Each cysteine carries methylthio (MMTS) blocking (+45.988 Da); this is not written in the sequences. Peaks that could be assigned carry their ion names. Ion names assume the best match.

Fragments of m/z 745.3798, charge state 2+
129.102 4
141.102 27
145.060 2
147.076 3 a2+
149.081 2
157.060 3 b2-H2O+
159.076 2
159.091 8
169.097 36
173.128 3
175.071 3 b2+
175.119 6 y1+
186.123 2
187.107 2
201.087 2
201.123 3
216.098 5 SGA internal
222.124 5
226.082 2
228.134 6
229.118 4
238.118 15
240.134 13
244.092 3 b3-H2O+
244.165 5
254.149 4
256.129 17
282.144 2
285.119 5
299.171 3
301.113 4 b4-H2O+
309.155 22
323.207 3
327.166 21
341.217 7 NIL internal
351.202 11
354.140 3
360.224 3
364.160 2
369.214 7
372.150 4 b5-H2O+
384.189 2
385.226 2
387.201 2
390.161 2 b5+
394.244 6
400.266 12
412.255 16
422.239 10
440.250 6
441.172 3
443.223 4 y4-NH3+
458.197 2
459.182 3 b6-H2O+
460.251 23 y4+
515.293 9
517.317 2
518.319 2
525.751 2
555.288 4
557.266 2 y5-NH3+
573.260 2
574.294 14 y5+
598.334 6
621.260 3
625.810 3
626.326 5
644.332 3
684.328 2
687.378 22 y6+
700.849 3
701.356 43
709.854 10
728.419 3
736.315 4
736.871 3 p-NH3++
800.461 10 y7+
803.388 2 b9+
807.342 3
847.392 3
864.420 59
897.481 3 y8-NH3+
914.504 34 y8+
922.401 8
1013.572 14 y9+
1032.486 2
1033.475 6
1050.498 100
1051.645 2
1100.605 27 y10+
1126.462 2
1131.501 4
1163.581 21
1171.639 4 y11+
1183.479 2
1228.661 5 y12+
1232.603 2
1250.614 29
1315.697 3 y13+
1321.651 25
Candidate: SSSGASVNILNPSTR
Estimated confidence: near certain
Chemical formula: C60H104N20O24 | Mass error: -5.5 ppm | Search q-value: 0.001 | Measured neutral mass: 1488.745 Da | Residues whose order the peaks leave open: P12-T14

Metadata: Organism of origin: Marchantia polymorpha. Digestion protease: trypsin. The measurements used Orbitrap Exploris 480 as the mass spectrometer and HCD for fragmentation.